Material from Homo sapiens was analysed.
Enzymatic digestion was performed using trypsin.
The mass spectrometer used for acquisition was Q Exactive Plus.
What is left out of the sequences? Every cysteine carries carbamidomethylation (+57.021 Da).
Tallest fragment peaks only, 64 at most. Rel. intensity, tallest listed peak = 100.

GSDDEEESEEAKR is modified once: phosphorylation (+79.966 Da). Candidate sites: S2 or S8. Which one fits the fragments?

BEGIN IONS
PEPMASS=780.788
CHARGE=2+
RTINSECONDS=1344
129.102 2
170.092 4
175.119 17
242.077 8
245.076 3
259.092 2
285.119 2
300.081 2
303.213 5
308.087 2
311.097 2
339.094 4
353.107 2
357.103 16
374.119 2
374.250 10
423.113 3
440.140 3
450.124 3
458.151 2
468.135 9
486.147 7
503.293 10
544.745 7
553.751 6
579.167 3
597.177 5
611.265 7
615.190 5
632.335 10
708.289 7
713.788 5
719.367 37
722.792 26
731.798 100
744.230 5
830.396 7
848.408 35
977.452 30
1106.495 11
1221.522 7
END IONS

Site = S2; peptide = GS[+79.9663]DDEEESEEAKR. Modification at S2 explains y6 at 719.367, y7 at 848.408 and y8 at 977.452; modification at S8 does not.

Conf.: secure
Assigned peaks:
175.119  y1
242.077  b3-H3PO4
245.076  internal DE
259.092  internal EE
303.213  y2
357.103  b4-H3PO4
374.119  internal DEE
374.250  y3
486.147  b5-H3PO4
503.293  y4
544.745  y9-H2O++
553.751  y9++
611.265  y10++
615.190  b6-H3PO4
632.335  y5
719.367  y6
731.798  precursor-H3PO4++
744.230  b7-H3PO4
830.396  y7-H2O
848.408  y7
977.452  y8
1106.495  y9
1221.522  y10